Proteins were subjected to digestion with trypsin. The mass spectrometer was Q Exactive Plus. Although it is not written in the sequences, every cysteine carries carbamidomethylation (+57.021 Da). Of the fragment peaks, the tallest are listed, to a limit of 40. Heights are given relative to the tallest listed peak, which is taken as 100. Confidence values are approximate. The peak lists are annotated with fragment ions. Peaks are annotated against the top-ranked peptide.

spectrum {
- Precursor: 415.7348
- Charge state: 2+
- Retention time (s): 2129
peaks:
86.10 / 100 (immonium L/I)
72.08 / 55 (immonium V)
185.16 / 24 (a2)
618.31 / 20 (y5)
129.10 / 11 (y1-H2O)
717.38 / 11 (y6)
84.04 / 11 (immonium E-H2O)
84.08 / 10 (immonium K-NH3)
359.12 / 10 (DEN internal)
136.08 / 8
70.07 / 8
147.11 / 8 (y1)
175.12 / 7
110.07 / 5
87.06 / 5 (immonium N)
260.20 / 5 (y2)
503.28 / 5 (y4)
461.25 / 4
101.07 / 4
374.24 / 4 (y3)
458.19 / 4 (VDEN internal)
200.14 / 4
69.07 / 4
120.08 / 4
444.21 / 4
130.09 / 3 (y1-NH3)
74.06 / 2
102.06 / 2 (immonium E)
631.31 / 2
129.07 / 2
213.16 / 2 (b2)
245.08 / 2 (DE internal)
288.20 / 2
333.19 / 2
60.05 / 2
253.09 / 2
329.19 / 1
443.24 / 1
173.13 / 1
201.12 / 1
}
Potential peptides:
1) IVDENIK | secure, 99%
Chemical formula: C36H63N9O13
Error: +0.6 ppm
Intensity explained: 80%
Backbone bonds with an ion: 6 of 6
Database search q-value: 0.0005
Protein match: Elongation factor 1-beta, putative (PBANKA_0814200, A0A509AKU6)
Position in protein: 163-169
Precursor neutral mass: 829.455 Da